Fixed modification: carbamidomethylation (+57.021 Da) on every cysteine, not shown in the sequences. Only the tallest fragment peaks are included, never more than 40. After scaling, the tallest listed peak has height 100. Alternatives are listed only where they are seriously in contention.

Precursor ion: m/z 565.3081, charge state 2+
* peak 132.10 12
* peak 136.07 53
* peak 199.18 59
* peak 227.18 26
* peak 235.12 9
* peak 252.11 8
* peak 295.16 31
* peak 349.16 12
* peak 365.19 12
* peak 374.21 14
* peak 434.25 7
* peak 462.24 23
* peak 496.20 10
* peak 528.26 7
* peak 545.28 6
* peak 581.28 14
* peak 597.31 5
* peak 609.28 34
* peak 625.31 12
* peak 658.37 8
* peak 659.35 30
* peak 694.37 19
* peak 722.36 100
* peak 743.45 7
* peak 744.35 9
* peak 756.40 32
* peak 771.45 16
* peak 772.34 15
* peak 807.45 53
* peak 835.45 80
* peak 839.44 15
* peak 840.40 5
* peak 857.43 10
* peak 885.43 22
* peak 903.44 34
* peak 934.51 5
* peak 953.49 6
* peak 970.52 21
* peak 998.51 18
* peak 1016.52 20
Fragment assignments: y1 +L (132.10); y2 +Y (295.16); y5 +HNI (659.35); y6 +P (756.40); y7 +M[+15.9949] (903.44); y8 +I (1016.52); b2 +II (227.18); b3 +M[+15.9949] (374.21); b6 +PHN (722.36); b7 +I (835.45); b8 +Y (998.51); y7-CH4SO (839.44); b6-CH4SO (658.37); b7-CH4SO (771.45); b8-CH4SO (934.51); a2 (199.18); a6 (694.37); a7 (807.45); a8 (970.52); int. PH (235.12); int. HN (252.11); int. PHN (349.16); int. HNI (365.19); int. PHNI (462.24); int. M[+15.9949]PHN (496.20); int. HNIY (528.26); int. PHNIY (625.31); immonium Y (136.07)
Rank 1: IIM[+15.9949]PHNIYL
ID confidence: almost certain
PTMs: oxidation on M3
Precursor error: +1.3 ppm
Matched intensity: 84%
From protein: Natural resistance-associated macrophage protein 1 (SLC11A1, P49279)
Location: 251-259

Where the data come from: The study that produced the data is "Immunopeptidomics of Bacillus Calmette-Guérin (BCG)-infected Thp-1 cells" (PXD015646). Experimental condition: organism: Homo sapiens infected with Mycobacterium bovis BCG; strain: THP-1; material: macrophage-like cells (PMA-differentiated); treatment: infection with BCG-GFP; extract: HLA class I-bound peptides (W6/32 immunoprecipitation); fraction: pooled odd HPLC fractions. No protease was added before measurement. The instrument was Orbitrap Fusion Lumos.